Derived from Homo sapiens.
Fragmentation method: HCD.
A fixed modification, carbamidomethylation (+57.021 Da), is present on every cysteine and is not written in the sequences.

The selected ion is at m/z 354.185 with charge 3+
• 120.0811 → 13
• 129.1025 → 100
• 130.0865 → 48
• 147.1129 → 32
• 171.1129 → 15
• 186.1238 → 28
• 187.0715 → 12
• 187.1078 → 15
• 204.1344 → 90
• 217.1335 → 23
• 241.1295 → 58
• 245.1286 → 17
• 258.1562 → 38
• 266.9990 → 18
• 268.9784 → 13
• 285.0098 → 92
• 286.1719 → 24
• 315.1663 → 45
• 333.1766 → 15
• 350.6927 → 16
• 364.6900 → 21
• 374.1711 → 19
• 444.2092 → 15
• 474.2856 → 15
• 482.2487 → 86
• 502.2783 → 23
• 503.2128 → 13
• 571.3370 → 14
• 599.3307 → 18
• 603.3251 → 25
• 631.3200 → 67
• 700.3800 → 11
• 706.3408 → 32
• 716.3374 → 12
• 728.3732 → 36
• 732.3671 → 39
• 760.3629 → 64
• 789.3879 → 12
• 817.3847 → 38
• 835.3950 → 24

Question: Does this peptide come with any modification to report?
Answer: No modification to report.

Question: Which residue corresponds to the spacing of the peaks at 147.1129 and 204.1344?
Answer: The gap amounts to 57.0215; the matching residue is glycine (G) at residue mass 57.0215.

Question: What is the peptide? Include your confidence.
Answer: PTRPFEEGK, 0.99

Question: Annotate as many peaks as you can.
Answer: 147.1129 -> y1, 204.1344 -> y2, 333.1766 -> y3, 706.3408 -> y6, 482.2487 -> y8++, 599.3307 -> b5, 728.3732 -> b6, 364.6900 -> b6++, 129.1025 -> y1-H2O, 130.0865 -> y1-NH3, 186.1238 -> y2-H2O, 187.1078 -> y2-NH3, 315.1663 -> y3-H2O, 444.2092 -> y4-H2O, 171.1129 -> a2, 571.3370 -> a5, 700.3800 -> a6, 374.1711 -> internal PFE, 502.2783 -> internal TRPF, 503.2128 -> internal PFEE, 120.0811 -> imm. F

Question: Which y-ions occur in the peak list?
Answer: y1, y2, y3, y6 and y8.